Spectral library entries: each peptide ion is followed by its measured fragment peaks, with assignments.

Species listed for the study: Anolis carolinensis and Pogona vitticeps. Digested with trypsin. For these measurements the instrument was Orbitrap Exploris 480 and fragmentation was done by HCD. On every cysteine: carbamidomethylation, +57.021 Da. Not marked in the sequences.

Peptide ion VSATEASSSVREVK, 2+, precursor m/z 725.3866
145.258	13	?
147.113	17	y1
154.514	14	?
154.895	16	?
159.114	23	a2
161.788	13	?
169.098	28	b2-H2O
169.567	15	?
187.109	39	b2
226.096	14	?
240.133	30	b3-H2O
246.184	24	y2
371.156	23	?
470.229	22	b5-H2O
505.951	16	?
531.327	18	y4
546.296	18	y10^2+
596.814	63	y11^2+
632.336	55	y12^2+
666.845	23	y13-H2O^2+
675.849	51	y13^2+
716.378	36	precursor-H2O^2+
804.458	54	y7
891.488	93	y8
892.506	19	?
962.524	100	y9
1073.572	20	y10-H2O
1091.579	61	y10
1192.610	47	y11
1204.592	28	b12
1263.651	23	y12
Match confidence: very high, 99%